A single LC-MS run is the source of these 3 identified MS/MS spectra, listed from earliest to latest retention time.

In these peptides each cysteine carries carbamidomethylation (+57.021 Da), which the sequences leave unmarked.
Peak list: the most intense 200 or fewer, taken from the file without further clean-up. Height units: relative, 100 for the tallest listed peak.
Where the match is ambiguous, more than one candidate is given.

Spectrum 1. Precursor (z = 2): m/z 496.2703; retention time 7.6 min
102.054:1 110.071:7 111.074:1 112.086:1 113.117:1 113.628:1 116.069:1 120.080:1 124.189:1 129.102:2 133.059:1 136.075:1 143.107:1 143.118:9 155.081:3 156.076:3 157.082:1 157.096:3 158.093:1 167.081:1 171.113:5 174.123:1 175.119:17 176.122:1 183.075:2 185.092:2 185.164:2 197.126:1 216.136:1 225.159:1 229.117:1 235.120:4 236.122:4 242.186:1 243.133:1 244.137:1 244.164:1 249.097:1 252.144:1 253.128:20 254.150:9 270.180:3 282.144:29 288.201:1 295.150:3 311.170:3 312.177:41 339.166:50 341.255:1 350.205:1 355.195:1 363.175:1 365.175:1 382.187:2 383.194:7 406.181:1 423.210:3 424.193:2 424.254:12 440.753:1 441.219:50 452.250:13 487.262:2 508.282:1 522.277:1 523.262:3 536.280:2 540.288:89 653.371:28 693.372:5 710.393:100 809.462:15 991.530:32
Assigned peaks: 175.12 y1; 312.18 y2; 441.22 y3; 540.29 y4; 653.37 y5; 710.39 y6; 809.46 y7; 440.75 y8++; 183.08 b2; 282.14 b3; 339.17 b4; 452.25 b5; 158.09 y1-NH3; 295.15 y2-NH3; 423.21 y3-H2O; 424.19 y3-NH3; 522.28 y4-H2O; 523.26 y4-NH3; 693.37 y6-NH3; 155.08 a2; 254.15 a3; 311.17 a4; 424.25 a5; 487.26 precursor-H2O++; 991.53 precursor; 129.10 int(VG-CO); 143.12 int(AV-CO); 157.10 int(VG); 171.11 int(AV); 229.12 int(VE); 270.18 int(VGL); 102.05 Imm-E; 110.07 Imm-H; 112.09 Imm-R-NH3; 111.07 Imm-H isotope; 176.12 y1 isotope
Ranking:
1) (-17.03)-QAVGLVEHR 0.99
Bond coverage: 8 of 8

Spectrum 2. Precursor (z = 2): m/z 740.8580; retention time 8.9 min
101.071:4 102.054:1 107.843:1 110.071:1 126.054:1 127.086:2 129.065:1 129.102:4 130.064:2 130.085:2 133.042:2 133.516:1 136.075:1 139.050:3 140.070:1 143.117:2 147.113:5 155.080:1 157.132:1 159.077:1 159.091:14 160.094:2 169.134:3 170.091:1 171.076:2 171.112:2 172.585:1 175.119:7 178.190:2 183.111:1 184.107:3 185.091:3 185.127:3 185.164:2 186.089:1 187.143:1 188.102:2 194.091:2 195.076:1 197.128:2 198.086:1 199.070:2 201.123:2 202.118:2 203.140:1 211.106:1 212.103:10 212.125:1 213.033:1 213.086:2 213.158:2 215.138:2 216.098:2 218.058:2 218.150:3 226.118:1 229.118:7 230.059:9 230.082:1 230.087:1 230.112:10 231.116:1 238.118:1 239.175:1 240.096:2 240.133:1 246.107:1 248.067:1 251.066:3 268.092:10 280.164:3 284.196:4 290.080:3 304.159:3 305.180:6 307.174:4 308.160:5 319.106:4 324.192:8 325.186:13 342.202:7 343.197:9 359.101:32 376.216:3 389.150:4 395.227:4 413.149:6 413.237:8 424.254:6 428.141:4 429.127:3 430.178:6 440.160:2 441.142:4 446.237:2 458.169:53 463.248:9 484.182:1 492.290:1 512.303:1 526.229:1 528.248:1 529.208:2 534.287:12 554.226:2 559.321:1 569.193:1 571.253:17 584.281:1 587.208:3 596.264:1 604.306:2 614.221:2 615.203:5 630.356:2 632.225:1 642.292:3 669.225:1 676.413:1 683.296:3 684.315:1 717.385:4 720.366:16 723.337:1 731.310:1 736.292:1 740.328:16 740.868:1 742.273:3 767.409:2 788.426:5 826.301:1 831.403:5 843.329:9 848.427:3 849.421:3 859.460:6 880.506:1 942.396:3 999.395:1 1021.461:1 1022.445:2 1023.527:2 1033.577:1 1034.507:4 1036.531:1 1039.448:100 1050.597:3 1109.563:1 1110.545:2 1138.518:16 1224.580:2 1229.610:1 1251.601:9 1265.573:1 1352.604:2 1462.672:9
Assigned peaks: 175.12 y1; 304.16 y2; 596.26 y4; 683.30 y5; 843.33 y6; 942.40 y7; 1039.45 y8; 1138.52 y9; 1251.60 y10; 230.11 b2; 343.20 b3; 826.30 y6-NH3; 212.10 b2-H2O; 213.09 b2-NH3; 325.19 b3-H2O; 424.25 b4-H2O; 101.07 a1; 202.12 a2; 736.29 int(PVCSYE); 102.05 Imm-E; 133.04 Imm-C(cam); 136.08 Imm-Y; 231.12 b2 isotope
Ranking:
1) QTIVPVCSYEER 0.99
Bond coverage: 9 of 11

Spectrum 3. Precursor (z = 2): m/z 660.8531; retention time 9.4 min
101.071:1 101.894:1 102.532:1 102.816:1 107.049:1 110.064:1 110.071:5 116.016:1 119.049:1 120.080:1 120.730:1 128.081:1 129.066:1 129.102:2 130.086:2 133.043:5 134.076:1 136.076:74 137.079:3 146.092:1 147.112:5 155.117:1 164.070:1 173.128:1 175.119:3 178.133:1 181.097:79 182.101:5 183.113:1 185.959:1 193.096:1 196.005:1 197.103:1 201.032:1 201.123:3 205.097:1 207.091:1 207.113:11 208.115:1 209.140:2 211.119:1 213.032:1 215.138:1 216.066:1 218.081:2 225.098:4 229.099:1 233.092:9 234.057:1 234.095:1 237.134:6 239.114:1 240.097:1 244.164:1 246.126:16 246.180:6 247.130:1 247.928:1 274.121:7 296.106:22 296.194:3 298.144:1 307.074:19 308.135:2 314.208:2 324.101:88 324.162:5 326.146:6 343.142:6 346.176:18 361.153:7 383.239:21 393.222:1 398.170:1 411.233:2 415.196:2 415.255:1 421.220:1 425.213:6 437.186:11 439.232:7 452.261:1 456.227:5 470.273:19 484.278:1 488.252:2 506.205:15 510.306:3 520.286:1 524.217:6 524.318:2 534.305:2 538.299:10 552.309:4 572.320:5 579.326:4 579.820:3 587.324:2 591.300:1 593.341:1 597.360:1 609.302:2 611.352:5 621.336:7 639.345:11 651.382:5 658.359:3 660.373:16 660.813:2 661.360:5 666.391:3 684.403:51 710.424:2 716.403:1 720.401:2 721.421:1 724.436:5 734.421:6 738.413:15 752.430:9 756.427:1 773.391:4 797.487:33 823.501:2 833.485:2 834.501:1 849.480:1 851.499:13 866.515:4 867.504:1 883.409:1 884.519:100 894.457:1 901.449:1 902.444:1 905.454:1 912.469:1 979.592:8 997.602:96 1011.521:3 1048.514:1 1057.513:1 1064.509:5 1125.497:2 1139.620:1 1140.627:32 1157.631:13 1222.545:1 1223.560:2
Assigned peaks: 147.11 y1; 246.18 y2; 383.24 y3; 470.27 y4; 684.40 y6; 797.49 y7; 884.52 y8; 997.60 y9; 1157.63 y10; 579.33 y10++; 324.10 b2; 437.19 b3; 524.22 b4; 129.10 y1-H2O; 130.09 y1-NH3; 452.26 y4-H2O; 666.39 y6-H2O; 866.52 y8-H2O; 979.59 y9-H2O; 1139.62 y10-H2O; 506.21 b4-H2O; 1057.51 b9-H2O; 296.11 a2; 173.13 int(LS-CO); 183.11 int(LS-H2O); 197.10 int(SH-CO); 201.12 int(LS); 209.14 int(HV-CO); 215.14 int(LT); 225.10 int(SH); 237.13 int(HV); 246.13 int(CL-CO); 274.12 int(CL); 296.19 int(LSI-H2O); 308.14 int(TSH-H2O); 314.21 int(LSI); 326.15 int(TSH); 343.14 int(CLS-H2O); 361.15 int(CLS); 415.26 int(SILT); 425.21 int(TSHV); 439.23 int(LTSH); 110.07 Imm-H; 133.04 Imm-C(cam); 136.08 Imm-Y; 137.08 Imm-Y isotope; 247.13 int(CL-CO) isotope
Ranking:
1) YCLSILTSHVK 0.99
Bond coverage: 9 of 10

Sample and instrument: enzyme=trypsin. Spectra from Orbitrap Fusion Lumos.